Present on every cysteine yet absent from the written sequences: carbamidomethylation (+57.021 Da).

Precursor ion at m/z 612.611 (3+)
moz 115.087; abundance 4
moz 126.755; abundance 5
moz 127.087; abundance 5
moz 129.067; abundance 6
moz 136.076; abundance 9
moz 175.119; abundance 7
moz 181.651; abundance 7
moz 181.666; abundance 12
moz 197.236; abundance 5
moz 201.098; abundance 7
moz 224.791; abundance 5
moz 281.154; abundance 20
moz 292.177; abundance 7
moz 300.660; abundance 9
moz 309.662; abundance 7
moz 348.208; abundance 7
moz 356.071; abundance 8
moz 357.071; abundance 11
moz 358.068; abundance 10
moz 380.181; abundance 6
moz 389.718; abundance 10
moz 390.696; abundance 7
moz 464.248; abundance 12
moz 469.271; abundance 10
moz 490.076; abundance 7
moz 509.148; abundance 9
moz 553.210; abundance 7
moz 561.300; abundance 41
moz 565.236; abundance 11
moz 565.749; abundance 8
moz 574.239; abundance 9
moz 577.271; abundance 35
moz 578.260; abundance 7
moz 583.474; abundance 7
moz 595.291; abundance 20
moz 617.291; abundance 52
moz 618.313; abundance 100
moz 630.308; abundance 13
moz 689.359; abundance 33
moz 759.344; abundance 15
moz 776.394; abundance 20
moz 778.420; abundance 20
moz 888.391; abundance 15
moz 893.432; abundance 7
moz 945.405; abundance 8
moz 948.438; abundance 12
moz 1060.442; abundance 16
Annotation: 175.119 y1; 464.248 y4; 561.300 y5; 281.154 y5 2+; 618.313 y6; 309.662 y6 2+; 689.359 y7; 776.394 y8; 948.438 y10; 630.308 b6; 759.344 b7; 380.181 b7 2+; 888.391 b8; 945.405 b9; 1060.442 b10; 574.239 b11 2+; 300.660 y6-H2O 2+; 565.236 b11-H2O 2+; 129.067 GA internal
Candidates:
1. M[Oxidation]TRPGAEEGDSAGPTSTR (prob. 0.99)
Theoretical neutral mass: 1834.8116 Da
Bonds covered: 10 of 17
Residues whose order the peaks leave open: M1-A6, T15-T17

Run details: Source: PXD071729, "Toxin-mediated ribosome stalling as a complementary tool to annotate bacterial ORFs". Organism(s): Mycobacterium tuberculosis H37Rv. Enzyme used for proteolysis: trypsin. Data were collected on Orbitrap Eclipse.